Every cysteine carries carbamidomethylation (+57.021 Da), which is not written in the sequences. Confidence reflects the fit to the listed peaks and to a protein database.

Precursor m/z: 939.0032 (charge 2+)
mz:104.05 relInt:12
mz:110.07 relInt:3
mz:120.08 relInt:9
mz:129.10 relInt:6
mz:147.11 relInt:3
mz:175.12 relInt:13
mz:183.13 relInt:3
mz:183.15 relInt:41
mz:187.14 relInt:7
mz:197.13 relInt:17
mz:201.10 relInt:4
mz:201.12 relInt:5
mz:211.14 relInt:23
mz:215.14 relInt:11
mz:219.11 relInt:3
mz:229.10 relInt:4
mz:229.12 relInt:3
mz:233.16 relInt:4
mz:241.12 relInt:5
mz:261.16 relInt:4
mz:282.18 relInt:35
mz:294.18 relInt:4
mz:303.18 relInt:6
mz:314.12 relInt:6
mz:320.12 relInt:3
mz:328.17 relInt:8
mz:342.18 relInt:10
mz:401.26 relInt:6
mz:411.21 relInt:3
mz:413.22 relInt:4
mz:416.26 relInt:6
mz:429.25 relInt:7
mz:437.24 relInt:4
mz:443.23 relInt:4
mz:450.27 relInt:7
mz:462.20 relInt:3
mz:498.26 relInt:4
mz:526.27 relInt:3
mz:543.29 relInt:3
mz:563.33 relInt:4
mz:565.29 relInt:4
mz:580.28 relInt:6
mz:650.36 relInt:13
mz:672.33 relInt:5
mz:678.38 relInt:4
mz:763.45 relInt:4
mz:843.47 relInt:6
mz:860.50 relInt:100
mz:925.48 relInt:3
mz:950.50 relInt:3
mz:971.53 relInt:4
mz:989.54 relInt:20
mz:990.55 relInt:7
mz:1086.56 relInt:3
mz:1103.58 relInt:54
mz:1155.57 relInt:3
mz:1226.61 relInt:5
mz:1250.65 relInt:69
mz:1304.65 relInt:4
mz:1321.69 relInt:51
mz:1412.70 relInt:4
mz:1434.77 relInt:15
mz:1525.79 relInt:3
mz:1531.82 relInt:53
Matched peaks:
- 175.12: y1
- 303.18: y2
- 416.26: y3
- 563.33: y4
- 650.36: y5
- 763.45: y6
- 860.50: y7
- 989.54: y8
- 1103.58: y9
- 1250.65: y10
- 1321.69: y11
- 1434.77: y12
- 1531.82: y13
- 215.14: b2
- 443.23: b4
- 843.47: y7-NH3
- 971.53: y8-H2O
- 1086.56: y9-NH3
- 543.29: y9-H2O^2
- 1304.65: y11-NH3
- 197.13: b2-H2O
- 328.17: b3-H2O
- 187.14: a2
- 183.15: int PI-CO
- 201.12: int LS
- 211.14: int PI
- 219.11: int AF
- 233.16: int FL-CO
- 261.16: int FL
- 282.18: int PIA
- 342.18: int MPI
- 413.22: int MPIA
- 429.25: int PIAF
- 462.20: int AFNE
- 672.33: int PIAFNE
- 104.05: immonium M
- 120.08: immonium F
Candidates, best first:
#1 ITMPIAFNEPLSFLQR (prob. 99%)
Chemical formula: C87H137N21O23S | Calculated mass: 1875.9917 Da | Precursor error: +0.1 ppm

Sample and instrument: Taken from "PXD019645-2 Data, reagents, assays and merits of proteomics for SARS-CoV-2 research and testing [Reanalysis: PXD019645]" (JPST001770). Digestion: trypsin. Acquisition was done on Orbitrap Fusion Lumos.